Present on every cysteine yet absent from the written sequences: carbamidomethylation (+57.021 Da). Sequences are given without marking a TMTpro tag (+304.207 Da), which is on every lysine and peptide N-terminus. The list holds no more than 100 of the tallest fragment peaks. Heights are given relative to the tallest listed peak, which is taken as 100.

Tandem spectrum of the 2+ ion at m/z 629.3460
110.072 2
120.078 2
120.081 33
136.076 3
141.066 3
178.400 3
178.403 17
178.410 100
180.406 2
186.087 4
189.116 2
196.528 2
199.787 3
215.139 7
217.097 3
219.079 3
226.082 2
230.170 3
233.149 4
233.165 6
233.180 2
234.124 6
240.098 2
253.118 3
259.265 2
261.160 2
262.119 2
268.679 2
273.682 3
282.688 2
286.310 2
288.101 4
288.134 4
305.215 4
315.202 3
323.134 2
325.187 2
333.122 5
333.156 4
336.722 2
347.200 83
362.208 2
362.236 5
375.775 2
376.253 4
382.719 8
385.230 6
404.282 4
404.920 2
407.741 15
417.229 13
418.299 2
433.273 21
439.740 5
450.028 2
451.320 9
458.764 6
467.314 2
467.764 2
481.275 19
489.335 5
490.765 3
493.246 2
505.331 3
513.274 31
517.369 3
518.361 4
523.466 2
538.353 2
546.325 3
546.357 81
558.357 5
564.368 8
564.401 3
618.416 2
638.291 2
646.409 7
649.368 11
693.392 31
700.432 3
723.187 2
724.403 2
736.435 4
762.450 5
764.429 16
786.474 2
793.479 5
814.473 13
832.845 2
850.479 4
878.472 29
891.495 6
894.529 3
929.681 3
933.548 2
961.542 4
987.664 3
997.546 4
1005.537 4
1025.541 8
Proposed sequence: GALM(+15.99)ANFLT (99%)
Chemical formula: C50[13C]7H93N11[15N]2O16S
Calculated monoisotopic mass: 1256.6759 Da
Error: +1.2 ppm
Cleavages seen: 7 of 8
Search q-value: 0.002
Precursor neutral mass: 1256.677 Da
Stretches of unproven order: L8-T9
Peak annotations: 233.149: y2 | 362.236: b1 | 433.273: b2 | 546.357: b3 | 693.392: b4 | 764.429: b5 | 878.472: b6 | 1025.541: b7 | 215.139: y2-18 | 362.208: y3-18 | 700.432: b5-64 | 814.473: b6-64 | 961.542: b7-64 | 518.361: a3 | 736.435: a5 | 850.479: a6 | 997.546: a7 | 333.122: M(+15.99)AN internal | 333.156: ANF internal | 120.081: immonium F | 305.215: tag ion

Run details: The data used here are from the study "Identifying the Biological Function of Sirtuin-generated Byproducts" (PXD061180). Organism of origin: Homo sapiens. Experimental condition: strain: HCT116; material: cell lysate; extract: soluble fraction after 48-58 °C heat gradient; multiplexed treatments: water control, O-acetyl-ADP-ribose, ADP-ribose, nicotinamide, NAD, AMP (1 mM each). Proteins were subjected to digestion with trypsin. Fragment spectra were generated by HCD and measured on Orbitrap Fusion Lumos.